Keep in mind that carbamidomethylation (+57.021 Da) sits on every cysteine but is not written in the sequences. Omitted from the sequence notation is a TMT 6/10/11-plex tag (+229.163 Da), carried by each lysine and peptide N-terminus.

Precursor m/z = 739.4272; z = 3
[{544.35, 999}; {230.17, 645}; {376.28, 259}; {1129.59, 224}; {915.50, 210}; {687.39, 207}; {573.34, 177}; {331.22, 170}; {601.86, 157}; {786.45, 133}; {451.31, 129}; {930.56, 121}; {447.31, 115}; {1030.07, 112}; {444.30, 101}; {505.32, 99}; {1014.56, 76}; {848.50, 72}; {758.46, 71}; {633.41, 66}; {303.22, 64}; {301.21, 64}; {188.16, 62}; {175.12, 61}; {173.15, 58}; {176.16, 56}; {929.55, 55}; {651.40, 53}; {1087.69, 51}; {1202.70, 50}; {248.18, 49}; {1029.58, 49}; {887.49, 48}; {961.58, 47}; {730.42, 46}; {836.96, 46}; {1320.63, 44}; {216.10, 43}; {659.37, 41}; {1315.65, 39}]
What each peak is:
376.28  y1 +K
447.31  y2 +A
451.31  y4²⁺ +KP
1087.69  y6 +GE
544.35  y6²⁺
601.86  y7²⁺ +N[+0.9840]
651.40  y8²⁺ +V
331.22  b1 +T
444.30  b2 +L
573.34  b3 +E
687.39  b4 +N
786.45  b5 +V
915.50  b6 +E
1014.56  b7 +V
1129.59  b8 +N[+0.9840]
1315.65  b10 +GE
836.96  b11²⁺ +K
303.22  a1
758.46  a5
230.17  whole tag
Top hit: TLENVEVN[+0.9840]GEKPAK
Confidence: 0.99
Mods: deamidation on N8; Chemical formula: C89[13C]12H169N20[15N]3O31; Explained intensity: 76%; Cleavages seen: 12 of 13; Protein's organism: Mus musculus; Order not shown by the fragments: G9-E10

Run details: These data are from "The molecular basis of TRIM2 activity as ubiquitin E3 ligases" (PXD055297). Species listed for the study: Homo sapiens and Mus musculus. Conditions of this sample: method: TMT isobaric labelling, high pH reversed-phase fractionation, nanoLC-MS/MS DDA; fraction: fraction 10. The proteins underwent trypsin digestion. Frag. method: HCD.